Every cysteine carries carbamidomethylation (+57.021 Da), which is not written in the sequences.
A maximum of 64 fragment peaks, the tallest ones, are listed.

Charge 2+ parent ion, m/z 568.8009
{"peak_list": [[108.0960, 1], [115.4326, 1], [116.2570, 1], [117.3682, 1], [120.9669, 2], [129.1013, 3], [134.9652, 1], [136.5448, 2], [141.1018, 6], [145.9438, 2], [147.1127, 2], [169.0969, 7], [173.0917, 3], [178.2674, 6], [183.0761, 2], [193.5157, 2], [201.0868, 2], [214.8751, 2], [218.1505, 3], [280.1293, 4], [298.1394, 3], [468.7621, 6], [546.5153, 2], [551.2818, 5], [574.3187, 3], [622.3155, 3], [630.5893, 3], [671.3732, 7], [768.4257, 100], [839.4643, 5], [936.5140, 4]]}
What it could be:
#1 EAPAPPK[+27.9949]AEAK | 90%
PTMs: formylation on K7
Elemental formula: C50H81N13O17
Calculated mass: 1135.5873 Da
Precursor error: -0.1 ppm
Bond coverage: 7 of 10
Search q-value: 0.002
Source protein: Large ribosomal subunit protein uL23 (RPL23A, P62750)
Organism: Homo sapiens
Precursor neutral mass: 1135.587 Da
Annotation: [(129.1013, "y(1)-H2O+"), (141.1018, "internal AP-CO"), (147.1127, "y(1)+"), (169.0969, "internal AP"), (173.0917, "a(2)+"), (183.0761, "b(2)-H2O+"), (201.0868, "b(2)+"), (218.1505, "y(2)+"), (280.1293, "b(3)-H2O+"), (298.1394, "b(3)+"), (468.7621, "y(9)++"), (551.2818, "internal PPK[+27.9949]AE"), (574.3187, "y(5)+"), (622.3155, "internal PPK[+27.9949]AEA"), (671.3732, "y(6)+"), (768.4257, "y(7)+"), (839.4643, "y(8)+"), (936.5140, "y(9)+")]

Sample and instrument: Species: Homo sapiens. Conditions of this sample: strain: human spermatogonial stem cell line; material: cell lysate immunoprecipitate; treatment: Flag-RNF187 bait (anti-Flag IP); genotype: overexpression of Flag-RNF187; medium: DMEM/F-12 with 10% FBS; extract: anti-Flag immunoprecipitation, in-gel tryptic digest. Enzyme: trypsin. Instrument = Orbitrap Fusion Lumos. Note that fragments of known charge are reported as if singly charged.